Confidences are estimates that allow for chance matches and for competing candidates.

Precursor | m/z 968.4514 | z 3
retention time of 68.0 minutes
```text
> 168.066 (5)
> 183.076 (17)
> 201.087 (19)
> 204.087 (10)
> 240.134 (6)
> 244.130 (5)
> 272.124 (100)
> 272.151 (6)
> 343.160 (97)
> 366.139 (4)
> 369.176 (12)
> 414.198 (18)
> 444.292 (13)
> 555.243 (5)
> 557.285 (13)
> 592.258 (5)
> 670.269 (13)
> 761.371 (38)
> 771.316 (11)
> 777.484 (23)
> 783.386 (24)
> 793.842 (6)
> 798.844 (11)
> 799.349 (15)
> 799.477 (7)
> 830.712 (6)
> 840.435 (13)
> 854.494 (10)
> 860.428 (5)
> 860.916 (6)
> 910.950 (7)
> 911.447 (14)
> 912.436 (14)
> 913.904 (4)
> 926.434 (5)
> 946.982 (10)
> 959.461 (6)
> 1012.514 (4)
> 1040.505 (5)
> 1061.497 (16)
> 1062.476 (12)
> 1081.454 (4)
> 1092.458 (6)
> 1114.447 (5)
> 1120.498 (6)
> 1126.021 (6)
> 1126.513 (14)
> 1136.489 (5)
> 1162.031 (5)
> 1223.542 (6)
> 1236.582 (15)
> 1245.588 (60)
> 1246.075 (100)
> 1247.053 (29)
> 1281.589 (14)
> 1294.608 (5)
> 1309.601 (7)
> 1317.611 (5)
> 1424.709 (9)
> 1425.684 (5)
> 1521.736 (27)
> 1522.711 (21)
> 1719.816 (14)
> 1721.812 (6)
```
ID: (+42.01)-SAAAAPAAEGEDTPTPPASEKEPEMPGPR
Chance of being right: 99%
PTMs: acetylation on the N-terminus; Formula: C122H191N33O47S; Precursor mass error: +1.1 ppm; Matched intensity: 58%; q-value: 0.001; From protein: Protein DEK (Dek, Q6AXS3); Position in protein: 2-30; Neutral mass: 2902.332 Da; Order not fixed by the main ion series: S1-A2, P6-A8, G10-D12, P14-T15, P17-E20, P23-E24, M25-R29
Peaks accounted for:
ion	m/z
b2-18	183.076
b2	201.087
int. AAP	240.134
a3	244.130
b3	272.124
b4	343.160
int. PAAE	369.176
b5	414.198
int. PAAEGE	555.243
y5	557.285
y14^2	761.371
y7	783.386
y16^2	860.428
y17^2	910.950
y17^2 M+1	911.447
y8	912.436
y18-18^2	959.461
y9	1040.505
y20^2	1061.497
y21^2	1126.021
y21^2 M+1	1126.513
y24-18^2	1236.582
y24^2	1245.588
y12-18	1309.601
y13	1424.709
y14	1521.736
y16	1719.816

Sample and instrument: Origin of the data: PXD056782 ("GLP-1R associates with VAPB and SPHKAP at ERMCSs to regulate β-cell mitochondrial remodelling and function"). The analysed material came from Rattus norvegicus. The study asks how the activated GLP-1 receptor in pancreatic beta cells links to mitochondrial remodelling. Anti-FLAG co-immunoprecipitates from rat INS-1 832/3 cells stably expressing SNAP/FLAG-tagged human GLP-1R were analysed by label-free LC-MS/MS to define receptor interactors under vehicle versus brief agonist stimulation. The protease here was trypsin. MS2 spectra: HCD, acquired on Q Exactive.